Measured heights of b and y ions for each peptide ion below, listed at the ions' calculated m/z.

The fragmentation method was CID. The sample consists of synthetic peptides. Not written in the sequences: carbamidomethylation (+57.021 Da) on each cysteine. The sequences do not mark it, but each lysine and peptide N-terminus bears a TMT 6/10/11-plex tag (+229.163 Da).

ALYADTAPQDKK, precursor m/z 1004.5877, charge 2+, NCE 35
301.207 60 b1
376.276 40 y1
414.291 130 b2
572.858 20 y6²⁺
577.355 190 b3
623.382 200 y7²⁺
648.392 130 b4
680.895 20 y8²⁺
716.414 50 y9²⁺
733.534 999 y2
763.419 789 b5
797.946 50 y10²⁺
816.953 40 b11²⁺
848.561 60 y3
854.488 80 y11²⁺
864.466 240 b6
935.504 490 b7
976.619 40 y4
1073.672 789 y5
1144.709 160 y6
1160.615 40 b9
1245.757 569 y7
1275.642 519 b10
1360.784 140 y8
1431.821 130 y9
1594.884 90 y10
1632.900 40 b11
1707.968 50 y11

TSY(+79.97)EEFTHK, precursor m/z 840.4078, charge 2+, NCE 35
331.218 120 b1
376.276 889 y1
418.250 60 b2
445.750 20 y5²⁺
513.335 519 y2
614.382 380 y3
631.786 130 y7²⁺
652.773 90 b8²⁺
661.280 90 b3
675.302 70 y8²⁺
761.451 999 y4
790.322 340 b4
890.493 260 y5
919.365 350 b5
1019.536 160 y6
1066.433 270 b6
1167.481 70 b7
1262.566 50 y7
1304.540 330 b8
1349.598 180 y8

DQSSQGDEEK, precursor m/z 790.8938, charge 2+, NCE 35
345.197 310 b1
376.276 270 y1
473.256 130 b2
505.318 250 y2
554.770 20 y8²⁺
560.288 150 b3
634.361 899 y3
647.320 80 b4
749.388 140 y4
775.378 190 b5
806.409 150 y5
832.400 60 b6
934.468 50 y6
947.427 999 b7
1021.500 150 y7
1076.469 160 b8
1108.532 150 y8
1205.512 240 b9
1236.591 110 y9

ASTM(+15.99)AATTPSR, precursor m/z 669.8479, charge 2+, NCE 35
301.207 881 b1
359.204 881 y3
388.239 411 b2
425.708 59 y8²⁺
460.251 529 y4
489.287 470 b3
561.299 470 y5
632.336 470 y6
636.322 353 b4
703.373 588 y7
707.360 294 b5
778.397 529 b6
850.409 176 y8
879.444 588 b7
951.456 235 y9
980.492 999 b8
1038.488 823 y10
1164.577 235 b10